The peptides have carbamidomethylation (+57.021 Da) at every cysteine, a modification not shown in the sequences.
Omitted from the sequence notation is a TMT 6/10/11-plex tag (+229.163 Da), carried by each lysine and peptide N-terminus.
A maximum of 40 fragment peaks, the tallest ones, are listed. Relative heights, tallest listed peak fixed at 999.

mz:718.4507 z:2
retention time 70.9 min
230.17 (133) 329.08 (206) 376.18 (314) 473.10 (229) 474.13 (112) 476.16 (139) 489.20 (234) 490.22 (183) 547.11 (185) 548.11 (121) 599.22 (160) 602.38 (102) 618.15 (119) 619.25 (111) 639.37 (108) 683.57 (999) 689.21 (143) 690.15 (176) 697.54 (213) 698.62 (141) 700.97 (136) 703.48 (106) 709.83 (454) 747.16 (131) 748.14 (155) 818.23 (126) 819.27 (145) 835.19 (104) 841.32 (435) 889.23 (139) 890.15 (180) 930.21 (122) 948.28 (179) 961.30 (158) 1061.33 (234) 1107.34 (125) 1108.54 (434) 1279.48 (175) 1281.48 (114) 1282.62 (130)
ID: VFAAESIIK - almost certain
Modifications: only the fixed ones
Molecular formula: C62[13C]8H116N12[15N]2O17
Precursor error: +1.1 ppm
Intensity explained: 21%
Cleavages seen: 8 of 8
Measured neutral mass: 1434.887 Da
Fragment annotation:
376.18 → y1+
489.20 → y2+
602.38 → y3+
689.21 → y4+
818.23 → y5+
329.08 → b1+
476.16 → b2+
547.11 → b3+
618.15 → b4+
747.16 → b5+

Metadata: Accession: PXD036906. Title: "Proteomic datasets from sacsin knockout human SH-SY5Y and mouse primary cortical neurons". Sample origin: Mus musculus. The sample was digested using trypsin. Fragmentation | CID. Fragments were measured at unit resolution, so match them within 0.5 m/z.